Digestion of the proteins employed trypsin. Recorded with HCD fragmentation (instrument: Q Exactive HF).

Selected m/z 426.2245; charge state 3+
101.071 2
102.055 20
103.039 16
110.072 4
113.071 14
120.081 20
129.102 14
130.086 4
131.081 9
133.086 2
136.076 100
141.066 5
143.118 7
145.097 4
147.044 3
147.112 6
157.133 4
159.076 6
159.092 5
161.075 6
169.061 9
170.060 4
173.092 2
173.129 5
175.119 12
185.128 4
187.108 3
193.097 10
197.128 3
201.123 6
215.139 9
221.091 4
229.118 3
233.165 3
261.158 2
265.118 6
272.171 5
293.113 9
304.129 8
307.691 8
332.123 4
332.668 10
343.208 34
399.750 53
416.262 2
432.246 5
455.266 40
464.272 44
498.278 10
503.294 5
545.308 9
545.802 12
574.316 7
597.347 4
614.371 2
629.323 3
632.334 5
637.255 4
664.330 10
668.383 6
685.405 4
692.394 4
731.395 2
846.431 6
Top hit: EGYELAVSRPR
Probability correct: 99%
Not ruled out: none
Modified residues: none
Calculated mass: 1275.6571 Da
Backbone bonds with an ion: 8 of 10
What each peak is:
101.071 2 ?
102.055 20 a1
103.039 16 ?
110.072 4 ?
113.071 14 ?
120.081 20 ?
129.102 14 ?
130.086 4 ?
131.081 9 ?
133.086 2 ?
136.076 100 immonium Y
141.066 5 ?
143.118 7 ?
145.097 4 ?
147.044 3 ?
147.112 6 ?
157.133 4 internal LA-CO
159.076 6 a2
159.092 5 ?
161.075 6 ?
169.061 9 b2-H2O
170.060 4 ?
173.092 2 ?
173.129 5 ?
175.119 12 y1
185.128 4 internal LA
187.108 3 internal VS
193.097 10 internal GY-CO
197.128 3 ?
201.123 6 ?
215.139 9 ?
221.091 4 internal GY
229.118 3 ?
233.165 3 ?
261.158 2 ?
265.118 6 internal YE-CO
272.171 5 y2
293.113 9 internal YE
304.129 8 ?
307.691 8 y5²⁺
332.123 4 b3-H2O
332.668 10 ?
343.208 34 y6²⁺
399.750 53 y7²⁺
416.262 2 ?
432.246 5 ?
455.266 40 y8-H2O²⁺
464.272 44 y8²⁺
498.278 10 y4-NH3
503.294 5 ?
545.308 9 ?
545.802 12 y9²⁺
574.316 7 y10²⁺
597.347 4 y5-NH3
614.371 2 y5
629.323 3 ?
632.334 5 ?
637.255 4 ?
664.330 10 ?
668.383 6 y6-NH3
685.405 4 y6
692.394 4 ?
731.395 2 ?
846.431 6 ?